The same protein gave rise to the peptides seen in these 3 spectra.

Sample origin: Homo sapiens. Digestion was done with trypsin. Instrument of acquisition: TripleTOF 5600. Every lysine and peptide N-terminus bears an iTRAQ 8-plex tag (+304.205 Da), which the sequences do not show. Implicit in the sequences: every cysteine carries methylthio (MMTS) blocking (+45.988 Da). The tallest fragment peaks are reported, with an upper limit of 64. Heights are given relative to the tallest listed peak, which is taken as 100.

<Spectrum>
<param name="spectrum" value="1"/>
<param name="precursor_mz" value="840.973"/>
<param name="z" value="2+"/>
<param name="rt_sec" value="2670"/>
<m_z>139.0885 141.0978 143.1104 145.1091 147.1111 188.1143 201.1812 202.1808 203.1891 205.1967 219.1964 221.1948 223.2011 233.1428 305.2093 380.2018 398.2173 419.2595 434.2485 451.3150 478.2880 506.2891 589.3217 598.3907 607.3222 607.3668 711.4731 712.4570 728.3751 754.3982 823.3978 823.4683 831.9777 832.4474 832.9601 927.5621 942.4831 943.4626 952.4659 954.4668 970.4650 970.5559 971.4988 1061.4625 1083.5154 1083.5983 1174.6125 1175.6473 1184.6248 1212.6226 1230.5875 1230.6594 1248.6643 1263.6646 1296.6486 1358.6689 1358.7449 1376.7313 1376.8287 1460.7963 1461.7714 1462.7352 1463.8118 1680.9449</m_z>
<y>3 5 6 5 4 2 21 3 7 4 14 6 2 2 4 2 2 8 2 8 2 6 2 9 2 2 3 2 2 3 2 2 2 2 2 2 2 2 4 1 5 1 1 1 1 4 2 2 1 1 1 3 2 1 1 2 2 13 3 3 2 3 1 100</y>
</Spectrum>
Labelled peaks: 1680.94 [p], 598.39 [y2], 451.32 [y1], 419.26 [b1], 506.29 [b2], 970.47 [b6], 952.47 [b6-H2O], 711.47 [y3], 754.40 [b4], 831.98 [p-H2O^2+], 832.45 [p-NH3^2+], 1175.65 [y7], 927.56 [y5], 478.29 [a2], 589.32 [b3-H2O], 942.48 [a6], 1212.62 [b8-H2O]
Candidate: NSTFSEIFK
Confidence in the match: 99%

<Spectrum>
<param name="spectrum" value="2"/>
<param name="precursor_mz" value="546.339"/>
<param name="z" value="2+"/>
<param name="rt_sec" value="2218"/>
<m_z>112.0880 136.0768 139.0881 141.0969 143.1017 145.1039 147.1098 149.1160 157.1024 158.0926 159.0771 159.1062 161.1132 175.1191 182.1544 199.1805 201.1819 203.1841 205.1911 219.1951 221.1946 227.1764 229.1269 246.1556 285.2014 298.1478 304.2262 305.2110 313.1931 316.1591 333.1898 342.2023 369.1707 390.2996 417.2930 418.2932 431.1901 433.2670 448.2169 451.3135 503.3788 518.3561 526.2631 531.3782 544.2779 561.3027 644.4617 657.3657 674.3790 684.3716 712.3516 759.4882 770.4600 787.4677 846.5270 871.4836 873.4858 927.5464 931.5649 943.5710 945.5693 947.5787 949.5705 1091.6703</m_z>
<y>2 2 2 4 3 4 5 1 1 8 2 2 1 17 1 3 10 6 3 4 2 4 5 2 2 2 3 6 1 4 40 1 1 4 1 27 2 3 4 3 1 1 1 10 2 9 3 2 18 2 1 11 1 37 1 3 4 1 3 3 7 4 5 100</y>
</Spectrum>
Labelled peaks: 1091.67 [p], 333.19 [y3], 418.29 [b1], 674.38 [y6], 175.12 [y1], 759.49 [b4], 531.38 [b2], 561.30 [y5], 158.09 [y1-NH3], 305.21 [tag ion], 229.13 [y2-NH3], 390.30 [a1], 448.22 [y4], 316.16 [y3-NH3], 644.46 [b3], 431.19 [y4-NH3], 544.28 [y5-NH3], 112.09 [Imm-R-NH3], 246.16 [y2], 657.37 [y6-NH3], 846.53 [b5], 503.38 [a2], 342.20 [internal-ILD]
Candidate: LILDSAR
Confidence in the match: 99%

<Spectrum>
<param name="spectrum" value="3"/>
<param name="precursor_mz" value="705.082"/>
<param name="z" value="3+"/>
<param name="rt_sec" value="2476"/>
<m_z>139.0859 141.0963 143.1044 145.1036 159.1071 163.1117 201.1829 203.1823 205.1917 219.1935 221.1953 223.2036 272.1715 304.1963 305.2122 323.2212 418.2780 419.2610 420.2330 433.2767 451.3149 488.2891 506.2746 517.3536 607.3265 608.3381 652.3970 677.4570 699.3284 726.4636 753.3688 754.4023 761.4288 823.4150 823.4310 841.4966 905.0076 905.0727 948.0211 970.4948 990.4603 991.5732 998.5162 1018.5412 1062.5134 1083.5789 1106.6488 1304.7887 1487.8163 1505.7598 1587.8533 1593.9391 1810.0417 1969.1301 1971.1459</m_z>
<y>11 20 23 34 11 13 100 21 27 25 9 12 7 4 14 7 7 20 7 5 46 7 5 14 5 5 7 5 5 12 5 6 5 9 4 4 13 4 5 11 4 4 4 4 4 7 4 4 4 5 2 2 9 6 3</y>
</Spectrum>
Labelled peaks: 451.31 [y1], 419.26 [b1], 305.21 [tag ion], 970.49 [b6], 488.29 [b2-H2O], 1083.58 [b7], 754.40 [b4], 607.33 [b3], 823.43 [b5-H2O]
Candidate: NSTFSEIFKK
Confidence in the match: 98%

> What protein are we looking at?
Transketolase (TKT, P29401).

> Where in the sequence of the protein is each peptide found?
NSTFSEIFK (344-352), NSTFSEIFKK (344-353), LILDSAR (544-550).

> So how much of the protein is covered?
The coverage comes to 17 of 623 residues, or 3%.